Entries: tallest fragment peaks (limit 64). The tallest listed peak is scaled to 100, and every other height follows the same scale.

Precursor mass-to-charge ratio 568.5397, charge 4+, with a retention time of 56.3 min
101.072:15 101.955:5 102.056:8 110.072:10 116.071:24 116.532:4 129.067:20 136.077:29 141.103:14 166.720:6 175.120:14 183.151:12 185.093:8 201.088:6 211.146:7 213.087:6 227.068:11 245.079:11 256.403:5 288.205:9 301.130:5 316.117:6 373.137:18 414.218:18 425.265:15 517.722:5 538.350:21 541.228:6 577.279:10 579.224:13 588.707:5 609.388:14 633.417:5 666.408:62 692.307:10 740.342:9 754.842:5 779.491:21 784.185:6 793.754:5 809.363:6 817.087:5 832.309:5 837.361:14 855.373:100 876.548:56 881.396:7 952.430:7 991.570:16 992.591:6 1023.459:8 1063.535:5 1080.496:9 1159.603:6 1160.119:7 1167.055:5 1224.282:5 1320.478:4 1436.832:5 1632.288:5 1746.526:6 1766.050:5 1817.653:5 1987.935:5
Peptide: YLHYYDPAGAEDPLGAIHLR (prob. 99%)
Mods: none; Chemical formula: C105H151N27O30; Theoretical neutral mass: 2270.1120 Da; Bonds covered: 16 of 19; Order taken from the database: Y1-H3, A10-E11
Annotation:
101.072 15 internal-AG-CO
101.955 5 n/a
102.056 8 immonium E
110.072 10 immonium H
116.071 24 n/a
116.532 4 n/a
129.067 20 internal-AG
136.077 29 immonium Y
141.103 14 n/a
166.720 6 n/a
175.120 14 y1
183.151 12 internal-PL-CO
185.093 8 internal-DP-CO
201.088 6 internal-AE
211.146 7 internal-PL
213.087 6 internal-DP
227.068 11 internal-ED-H2O
245.079 11 internal-ED
256.403 5 n/a
288.205 9 y2
301.130 5 internal-HY
316.117 6 internal-AED
373.137 18 internal-GAED
414.218 18 b3
425.265 15 y3
517.722 5 n/a
538.350 21 y4
541.228 6 internal-PAGAED
577.279 10 b4
579.224 13 internal-HYYD
588.707 5 n/a
609.388 14 y5
633.417 5 n/a
666.408 62 y6
692.307 10 n/a
740.342 9 b5
754.842 5 n/a
779.491 21 y7
784.185 6 n/a
793.754 5 n/a
809.363 6 n/a
817.087 5 n/a
832.309 5 n/a
837.361 14 b6-H2O
855.373 100 b6
876.548 56 y8
881.396 7 n/a
952.430 7 b7
991.570 16 y9
992.591 6 n/a
1023.459 8 b8
1063.535 5 n/a
1080.496 9 b9
1159.603 6 n/a
1160.119 7 n/a
1167.055 5 n/a
1224.282 5 n/a
1320.478 4 n/a
1436.832 5 n/a
1632.288 5 n/a
1746.526 6 n/a
1766.050 5 n/a
1817.653 5 n/a
1987.935 5 n/a

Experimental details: Source species: Homo sapiens. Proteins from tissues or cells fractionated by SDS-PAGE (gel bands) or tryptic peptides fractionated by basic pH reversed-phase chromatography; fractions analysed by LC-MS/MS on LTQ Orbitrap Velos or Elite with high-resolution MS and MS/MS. Sample details: clinical group: histologically normal; time: adult; material: natural killer cells; extract: basic reversed-phase peptide fractionation; method: basic reversed-phase fractionation, LTQ Orbitrap Velos; fraction: 01. The fragments were produced by HCD.